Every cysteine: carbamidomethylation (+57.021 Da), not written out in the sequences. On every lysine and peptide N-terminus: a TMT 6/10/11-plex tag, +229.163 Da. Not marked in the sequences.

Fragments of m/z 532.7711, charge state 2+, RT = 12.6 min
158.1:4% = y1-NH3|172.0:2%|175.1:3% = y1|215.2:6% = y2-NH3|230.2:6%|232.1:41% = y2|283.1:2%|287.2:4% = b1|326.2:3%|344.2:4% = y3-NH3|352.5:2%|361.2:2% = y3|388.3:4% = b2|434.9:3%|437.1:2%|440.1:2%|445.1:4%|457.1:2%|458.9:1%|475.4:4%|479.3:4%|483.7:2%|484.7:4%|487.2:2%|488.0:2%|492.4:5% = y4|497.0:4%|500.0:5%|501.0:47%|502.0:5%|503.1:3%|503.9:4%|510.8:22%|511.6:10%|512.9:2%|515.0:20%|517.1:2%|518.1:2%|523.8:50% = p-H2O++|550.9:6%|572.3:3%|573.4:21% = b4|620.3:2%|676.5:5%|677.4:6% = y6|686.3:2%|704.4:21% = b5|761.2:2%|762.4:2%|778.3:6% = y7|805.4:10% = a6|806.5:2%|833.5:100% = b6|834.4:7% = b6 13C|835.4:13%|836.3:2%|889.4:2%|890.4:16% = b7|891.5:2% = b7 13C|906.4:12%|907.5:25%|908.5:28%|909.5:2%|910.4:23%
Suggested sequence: GTGQMEGR
Est. probability: 99%
Theoretical neutral mass: 1063.5283 Da; Error: -0.6 ppm; Share of listed intensity explained: 51%; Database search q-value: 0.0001; Source protein: Ras GTPase-activating protein-binding protein 2 (G3BP2, Q9UN86); Species: Homo sapiens; Measured neutral mass: 1063.528 Da; Order taken from the database: G3-Q4

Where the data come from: Derived from Homo sapiens. The sample: fraction: 5. Proteins were digested with trypsin. How were the spectra acquired? On Orbitrap Fusion Lumos, using CID. MS2 resolution: low (0.5 m/z tolerance).